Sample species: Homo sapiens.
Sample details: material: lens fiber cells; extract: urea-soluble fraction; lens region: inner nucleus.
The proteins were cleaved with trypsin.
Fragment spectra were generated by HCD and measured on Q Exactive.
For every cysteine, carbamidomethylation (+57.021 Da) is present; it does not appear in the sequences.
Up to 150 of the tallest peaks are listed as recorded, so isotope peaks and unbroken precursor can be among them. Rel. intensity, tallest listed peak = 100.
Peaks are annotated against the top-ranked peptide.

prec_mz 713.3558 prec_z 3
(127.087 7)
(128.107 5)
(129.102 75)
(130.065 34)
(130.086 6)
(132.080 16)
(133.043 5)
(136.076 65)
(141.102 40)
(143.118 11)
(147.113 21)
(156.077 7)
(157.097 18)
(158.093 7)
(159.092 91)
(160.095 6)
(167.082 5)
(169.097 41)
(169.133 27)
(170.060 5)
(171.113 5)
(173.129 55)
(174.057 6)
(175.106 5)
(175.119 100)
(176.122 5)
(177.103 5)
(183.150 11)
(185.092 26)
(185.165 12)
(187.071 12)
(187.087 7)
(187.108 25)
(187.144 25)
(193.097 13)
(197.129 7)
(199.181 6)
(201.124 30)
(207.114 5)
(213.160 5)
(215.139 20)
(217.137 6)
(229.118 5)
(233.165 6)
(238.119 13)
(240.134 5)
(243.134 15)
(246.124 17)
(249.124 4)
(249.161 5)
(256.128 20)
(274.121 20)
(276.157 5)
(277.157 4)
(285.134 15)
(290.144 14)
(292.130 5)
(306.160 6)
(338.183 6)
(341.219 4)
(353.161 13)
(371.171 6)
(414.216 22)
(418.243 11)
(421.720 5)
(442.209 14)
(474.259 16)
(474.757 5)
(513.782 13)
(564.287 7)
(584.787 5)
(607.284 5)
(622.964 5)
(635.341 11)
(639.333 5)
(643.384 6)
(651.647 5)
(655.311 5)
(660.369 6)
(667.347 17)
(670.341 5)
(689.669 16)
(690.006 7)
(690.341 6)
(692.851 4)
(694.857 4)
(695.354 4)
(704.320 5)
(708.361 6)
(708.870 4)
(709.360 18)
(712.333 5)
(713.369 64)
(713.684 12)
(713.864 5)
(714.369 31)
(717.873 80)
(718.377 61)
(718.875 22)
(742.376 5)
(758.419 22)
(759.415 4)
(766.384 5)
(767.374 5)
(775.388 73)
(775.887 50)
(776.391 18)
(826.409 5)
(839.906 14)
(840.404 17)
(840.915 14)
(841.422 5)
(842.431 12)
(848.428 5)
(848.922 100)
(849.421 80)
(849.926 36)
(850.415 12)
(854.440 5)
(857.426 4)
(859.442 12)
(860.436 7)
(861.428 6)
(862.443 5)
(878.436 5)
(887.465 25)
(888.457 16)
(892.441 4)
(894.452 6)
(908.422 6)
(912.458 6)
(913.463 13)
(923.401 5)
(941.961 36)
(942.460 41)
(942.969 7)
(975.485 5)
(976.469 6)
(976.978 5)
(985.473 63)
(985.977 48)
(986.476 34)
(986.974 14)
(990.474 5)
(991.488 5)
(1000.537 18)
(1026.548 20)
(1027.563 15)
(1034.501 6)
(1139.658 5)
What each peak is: 175.12 = y1; 290.14 = y2; 418.24 = y3; 660.37 = y5; 474.26 = y7(2+); 667.35 = y11(2+); 717.87 = y12(2+); 775.39 = y13(2+); 848.92 = y14(2+); 941.96 = y15(2+); 985.47 = y16(2+); 689.67 = y17(3+); 169.10 = b2; 256.13 = b3; 442.21 = b4; 158.09 = y1-NH3; 709.36 = y12-NH3(2+); 766.38 = y13-H2O(2+); 840.40 = y14-NH3(2+); 976.47 = y16-H2O(2+); 238.12 = b3-H2O; 141.10 = a2; 414.22 = a4; 143.12 = int. GL-CO; 157.10 = int. PS-CO; 167.08 = int. PS-H2O; 171.11 = int. GL; 173.13 = int. LS-CO; 185.09 = int. PS; 201.12 = int. LS; 215.14 = int. LE-CO; 243.13 = int. LE; 246.12 = int. SW-CO; 274.12 = int. SW; 353.16 = int. PSW-H2O; 371.17 = int. PSW; 159.09 = Imm-W; 160.10 = Imm-W iso1; 176.12 = y1 iso1; 474.76 = y7(2+) iso1; 690.01 = y17(3+) iso1; 690.34 = y17(3+) iso2; 718.38 = y12(2+) iso1; 718.88 = y12(2+) iso2; 775.89 = y13(2+) iso1; 776.39 = y13(2+) iso2; 849.42 = y14(2+) iso1; 849.93 = y14(2+) iso2; 942.46 = y15(2+) iso1; 942.97 = y15(2+) iso2; 976.98 = y16-H2O(2+) iso1; 985.98 = y16(2+) iso1; 986.48 = y16(2+) iso2; 986.97 = y16(2+) iso3
Sequence: APSWFDTGLSEMRLEKDR
Estimated confidence: firm, 99%
Modifications: none
Calculated mass: 2137.0262 Da
Intensity explained: 60%
Bonds covered: 12 of 17
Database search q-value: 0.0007
Protein: Alpha-crystallin B chain (CRYAB, P02511)